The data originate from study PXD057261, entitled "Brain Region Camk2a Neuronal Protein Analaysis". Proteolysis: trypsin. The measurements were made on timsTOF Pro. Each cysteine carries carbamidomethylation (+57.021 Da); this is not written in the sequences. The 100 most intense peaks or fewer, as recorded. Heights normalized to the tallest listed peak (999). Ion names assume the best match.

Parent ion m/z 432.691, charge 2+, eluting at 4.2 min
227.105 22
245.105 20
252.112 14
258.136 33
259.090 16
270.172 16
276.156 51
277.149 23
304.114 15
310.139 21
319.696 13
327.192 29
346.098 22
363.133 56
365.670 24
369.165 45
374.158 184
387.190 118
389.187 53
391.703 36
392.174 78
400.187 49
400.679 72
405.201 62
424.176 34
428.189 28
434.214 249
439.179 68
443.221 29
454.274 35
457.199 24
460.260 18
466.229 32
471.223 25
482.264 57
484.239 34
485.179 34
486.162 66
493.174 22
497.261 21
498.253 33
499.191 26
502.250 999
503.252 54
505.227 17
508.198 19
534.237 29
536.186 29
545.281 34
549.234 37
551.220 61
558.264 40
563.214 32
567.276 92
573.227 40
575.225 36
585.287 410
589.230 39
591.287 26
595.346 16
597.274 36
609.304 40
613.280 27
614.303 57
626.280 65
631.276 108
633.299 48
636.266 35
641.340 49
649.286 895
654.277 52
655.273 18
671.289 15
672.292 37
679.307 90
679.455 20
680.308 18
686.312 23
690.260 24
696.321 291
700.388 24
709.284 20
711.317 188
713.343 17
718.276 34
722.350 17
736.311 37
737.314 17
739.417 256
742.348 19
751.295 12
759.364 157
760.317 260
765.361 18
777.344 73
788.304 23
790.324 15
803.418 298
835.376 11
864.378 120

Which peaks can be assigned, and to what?
276.156 [y2], 405.201 [y3], 502.250 [y4], 649.286 [y5], 777.344 [y6], 363.133 [b3], 589.230 [b5], 718.276 [b6], 387.190 [y3-18], 484.239 [y4-18], 585.287 [y5-64], 631.276 [y5-18], 713.343 [y6-64], 760.317 [y6-17], 654.277 [b6-64], 424.176 [p-17^2], 864.378 [p], 503.252 [y4 M+1]

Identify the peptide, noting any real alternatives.
SQM(+15.99)PEEK
Match confidence: 0.99

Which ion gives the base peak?
m/z 502.250 corresponds to y4, i.e. the last 4 residues (PEEK), charge 1+.

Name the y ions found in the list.
y2, y3, y4, y5 and y6.